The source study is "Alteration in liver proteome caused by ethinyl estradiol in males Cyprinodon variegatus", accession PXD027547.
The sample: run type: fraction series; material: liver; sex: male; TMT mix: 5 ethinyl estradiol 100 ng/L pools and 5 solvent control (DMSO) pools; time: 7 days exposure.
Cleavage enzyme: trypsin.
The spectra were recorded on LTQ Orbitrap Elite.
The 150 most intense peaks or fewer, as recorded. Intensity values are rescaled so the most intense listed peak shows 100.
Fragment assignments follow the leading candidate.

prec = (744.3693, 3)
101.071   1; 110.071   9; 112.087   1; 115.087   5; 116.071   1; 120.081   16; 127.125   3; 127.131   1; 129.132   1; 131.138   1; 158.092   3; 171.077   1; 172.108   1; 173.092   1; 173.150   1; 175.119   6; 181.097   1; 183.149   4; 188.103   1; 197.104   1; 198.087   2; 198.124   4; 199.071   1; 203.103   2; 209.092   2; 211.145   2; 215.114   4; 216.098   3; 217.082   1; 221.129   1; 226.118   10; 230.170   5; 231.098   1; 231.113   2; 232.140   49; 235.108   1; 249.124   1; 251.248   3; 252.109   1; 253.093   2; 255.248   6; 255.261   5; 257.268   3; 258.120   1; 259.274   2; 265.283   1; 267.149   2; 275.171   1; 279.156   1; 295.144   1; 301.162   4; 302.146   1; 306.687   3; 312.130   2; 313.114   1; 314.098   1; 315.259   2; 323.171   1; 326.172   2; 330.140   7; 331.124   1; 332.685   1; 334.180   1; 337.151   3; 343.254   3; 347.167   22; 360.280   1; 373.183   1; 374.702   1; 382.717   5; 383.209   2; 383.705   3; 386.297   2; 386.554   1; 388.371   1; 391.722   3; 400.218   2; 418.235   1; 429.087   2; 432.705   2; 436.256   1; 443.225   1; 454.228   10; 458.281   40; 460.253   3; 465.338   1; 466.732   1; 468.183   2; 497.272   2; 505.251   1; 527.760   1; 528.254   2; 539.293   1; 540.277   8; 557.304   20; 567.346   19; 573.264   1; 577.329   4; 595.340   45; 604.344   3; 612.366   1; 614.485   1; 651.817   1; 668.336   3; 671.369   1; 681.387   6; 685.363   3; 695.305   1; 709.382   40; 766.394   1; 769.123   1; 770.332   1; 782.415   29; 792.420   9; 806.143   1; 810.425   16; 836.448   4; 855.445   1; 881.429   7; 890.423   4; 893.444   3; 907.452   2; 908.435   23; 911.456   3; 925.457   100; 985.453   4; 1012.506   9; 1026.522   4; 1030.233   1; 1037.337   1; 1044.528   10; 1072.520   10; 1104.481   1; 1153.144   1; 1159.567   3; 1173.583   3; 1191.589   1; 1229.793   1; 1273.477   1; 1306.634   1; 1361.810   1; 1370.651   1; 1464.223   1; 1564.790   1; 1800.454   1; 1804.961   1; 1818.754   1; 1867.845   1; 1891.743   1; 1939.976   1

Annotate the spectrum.
mz,ion
175.12,y1
232.14,y2
347.17,y3
460.25,y4
557.30,y5
279.16,y5++
685.36,y6
782.42,y7
911.46,y8
1012.51,y9
1159.57,y10
1306.63,y11
343.25,b1
458.28,b2
595.34,b3
709.38,b4
810.43,b5
925.46,b6
1072.52,b7
158.09,y1-NH3
215.11,y2-NH3
330.14,y3-NH3
443.23,y4-NH3
540.28,y5-NH3
668.34,y6-NH3
893.44,y8-H2O
577.33,b3-H2O
792.42,b5-H2O
907.45,b6-H2O
908.44,b6-NH3
454.23,b6-H2O++
527.76,b7-H2O++
528.25,b7-NH3++
651.82,b9-H2O++
315.26,a1
567.35,a3
681.39,a4
1044.53,a7
183.15,int. PL-CO
188.10,int. NT-CO
198.09,int. NT-H2O
198.12,int. PQ-CO
199.07,int. TD-H2O
203.10,int. TE-CO
211.15,int. PL
216.10,int. NT
217.08,int. TD
221.13,int. FT-CO
226.12,int. PQ
231.10,int. TE
231.11,int. FT-H2O
249.12,int. FT
252.11,int. HN
253.09,int. DH
267.15,int. FF-CO
295.14,int. FF
313.11,int. NTD-H2O
323.17,int. PQP
326.17,int. PLN(+0.98)
331.12,int. NTD
436.26,int. PQPL
468.18,int. DHNT
101.07,immonium Q
110.07,immonium H
112.09,immonium R-NH3
120.08,immonium F
230.17,tag ion
127.13,reporter
127.13,reporter
129.13,reporter
131.14,reporter

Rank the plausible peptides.
(+229.16)-LDHNTDFFTEPQPLN(+0.98)GR [confident, 99%]

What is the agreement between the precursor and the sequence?
From the calculated m/z, 744.3692, an error of +0.1 ppm follows.

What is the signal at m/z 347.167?
At m/z 347.167: y3, corresponding to the last 3 residues (NGR), charge 1+.

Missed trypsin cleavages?
None.

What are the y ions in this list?
y1, y2, y3, y4, y5, y6, y7, y8, y9, y10 and y11.